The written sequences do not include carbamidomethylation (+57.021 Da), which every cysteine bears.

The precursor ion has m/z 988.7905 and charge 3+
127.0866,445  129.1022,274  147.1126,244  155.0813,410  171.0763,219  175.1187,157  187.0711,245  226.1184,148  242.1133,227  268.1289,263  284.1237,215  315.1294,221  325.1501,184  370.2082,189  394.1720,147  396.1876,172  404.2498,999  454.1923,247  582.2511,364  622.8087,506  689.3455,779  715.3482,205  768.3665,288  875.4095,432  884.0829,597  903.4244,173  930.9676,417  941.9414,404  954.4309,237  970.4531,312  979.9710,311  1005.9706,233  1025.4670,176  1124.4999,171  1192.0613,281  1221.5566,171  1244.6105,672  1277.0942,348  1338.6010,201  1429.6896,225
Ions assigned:
y1	147.1126
y4	404.2498
y7	689.3455
y9	875.4095
y13	1244.6105
y13++	622.8087
y15	1429.6896
y15++	715.3482
y20++	941.9414
y21++	970.4531
y22++	1005.9706
y26++	1192.0613
y28++	1277.0942
b2	187.0711
b4	315.1294
b7	582.2511
b11	954.4309
b12	1025.4670
y1-H2O	129.1022
b5-H2O	394.1720
internal GP-CO	127.0866
internal GP	155.0813
internal P(+15.99)G	171.0763
internal AGP	226.1184
internal QP(+15.99)	242.1133
internal GPP(+15.99)	268.1289
internal GPP(+15.99)G	325.1501
internal P(+15.99)GAK	370.2082
internal P(+15.99)GPAG	396.1876
internal PP(+15.99)GAD	454.1923
Top candidate: GEAGPP(+15.99)GPAGFAGPP(+15.99)GADGQP(+15.99)GAKGEP(+15.99)GDTGVK
Confidence: less likely, 35%
Observed mass: 2963.350 Da

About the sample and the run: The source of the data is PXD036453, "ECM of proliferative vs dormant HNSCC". The study's record names Homo sapiens and Mus musculus. Sample conditions: strain: HEp3; material: tumor xenograft; health: head and neck squamous cell carcinoma; tumor state: proliferative; extract: decellularized ECM-enriched insoluble fraction. The proteins had been digested by trypsin. For these measurements the instrument was LTQ Orbitrap Velos.